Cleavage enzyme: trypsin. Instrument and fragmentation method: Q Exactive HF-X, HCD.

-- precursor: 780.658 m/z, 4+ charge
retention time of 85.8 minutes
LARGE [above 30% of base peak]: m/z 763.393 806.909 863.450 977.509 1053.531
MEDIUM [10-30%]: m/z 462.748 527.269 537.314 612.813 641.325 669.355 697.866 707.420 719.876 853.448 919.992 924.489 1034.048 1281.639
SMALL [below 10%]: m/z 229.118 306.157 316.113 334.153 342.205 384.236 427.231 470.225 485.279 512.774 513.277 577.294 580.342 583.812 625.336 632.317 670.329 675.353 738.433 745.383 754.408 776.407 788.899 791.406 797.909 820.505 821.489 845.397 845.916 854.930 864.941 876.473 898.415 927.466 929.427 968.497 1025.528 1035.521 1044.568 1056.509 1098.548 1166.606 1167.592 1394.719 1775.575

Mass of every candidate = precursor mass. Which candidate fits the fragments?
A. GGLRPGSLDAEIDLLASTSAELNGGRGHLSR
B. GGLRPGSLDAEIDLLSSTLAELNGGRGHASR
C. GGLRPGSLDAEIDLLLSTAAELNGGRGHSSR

B (GGLRPGSLDAEIDLLSSTLAELNGGRGHASR). Matched b and y fragment ions: 22 for A, 27 for B and 22 for C.

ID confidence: almost certain
Assignments:
806.909 y16²⁺
863.450 y17²⁺
977.509 y19²⁺
763.393 y15²⁺
1053.531 b11
641.325 b13²⁺
527.269 y5
1281.639 b13
612.813 y12²⁺
919.992 y18²⁺
719.876 y14²⁺
853.448 b9
924.489 b10
697.866 b14²⁺
669.355 y13²⁺
1034.048 y20²⁺
462.748 b10²⁺
229.118 int. LD
797.909 y16-H2O²⁺
384.236 b4
754.408 b15²⁺
583.812 b12²⁺
1394.719 b14
427.231 b9²⁺
854.930 y17-NH3²⁺
738.433 b8
577.294 y11²⁺
513.277 y10²⁺ isotope
776.407 parent-NH3⁴⁺
968.497 y19-H2O²⁺
512.774 y10²⁺
1035.521 b11-H2O
1025.528 y20-NH3²⁺
342.205 int. IDL
1166.606 b12
470.225 int. PGSLD
625.336 b7
316.113 int. DAE
632.317 b13-H2O²⁺